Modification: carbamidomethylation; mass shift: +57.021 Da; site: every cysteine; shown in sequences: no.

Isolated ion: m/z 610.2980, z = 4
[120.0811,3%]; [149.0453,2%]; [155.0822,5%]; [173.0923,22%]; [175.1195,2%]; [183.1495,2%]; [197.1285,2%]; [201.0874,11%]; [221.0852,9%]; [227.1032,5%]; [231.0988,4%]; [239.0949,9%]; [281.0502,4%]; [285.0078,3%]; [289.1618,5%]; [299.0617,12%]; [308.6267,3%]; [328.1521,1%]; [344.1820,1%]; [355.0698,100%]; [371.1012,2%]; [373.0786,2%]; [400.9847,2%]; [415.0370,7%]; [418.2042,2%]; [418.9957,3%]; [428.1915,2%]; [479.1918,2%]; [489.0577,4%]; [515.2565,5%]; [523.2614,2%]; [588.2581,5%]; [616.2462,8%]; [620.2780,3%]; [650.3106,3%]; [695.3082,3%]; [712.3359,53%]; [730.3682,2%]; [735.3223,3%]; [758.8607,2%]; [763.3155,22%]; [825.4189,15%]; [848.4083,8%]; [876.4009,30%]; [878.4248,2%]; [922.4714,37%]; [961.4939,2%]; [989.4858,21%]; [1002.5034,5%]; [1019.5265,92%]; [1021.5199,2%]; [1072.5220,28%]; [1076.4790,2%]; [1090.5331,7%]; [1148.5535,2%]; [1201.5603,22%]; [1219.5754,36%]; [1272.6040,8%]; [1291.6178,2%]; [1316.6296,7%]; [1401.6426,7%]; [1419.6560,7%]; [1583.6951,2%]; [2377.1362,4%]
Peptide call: AEPEDHHFLLTEPPLNT[Dehydrated]PENR, 90%
Modified residues: dehydration on T17 | Chemical formula: C108H160N30O35 | Theoretical neutral mass: 2437.1662 Da | Precursor mass error: -1.4 ppm | Bond coverage: 10 of 20 | Neutral mass: 2437.163 Da
Assigned peaks:
  175.12 y1
  289.16 y2
  418.20 y3
  515.26 y4
  712.34 y6
  825.42 y7
  922.47 y8
  1019.53 y9
  201.09 b2
  1076.48 b9
  1419.66 b12
  758.86 b13^2
  695.31 y6-NH3
  1002.50 y9-NH3
  1272.60 b11-H2O
  1401.64 b12-H2O
  173.09 a2
  227.10 int. EP
  231.10 int. TE
  328.15 int. TEP
  344.18 int. LTE
  479.19 int. PEDH
  616.25 int. PEDHH
  763.32 int. PEDHHF
  120.08 imm. F

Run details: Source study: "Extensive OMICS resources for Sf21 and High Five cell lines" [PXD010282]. The study covers Spodoptera frugiperda and Trichoplusia ni. Recorded for this sample: strain: High Five; material: cells; extract: tryptic peptides, high pH reversed-phase prefractionated; method: MaxQuant Andromeda peak list, HCD FTMS. Proteins were proteolysed with trypsin. Peaks come from MaxQuant's processed lists, in which most multiply charged fragments are given as 1+.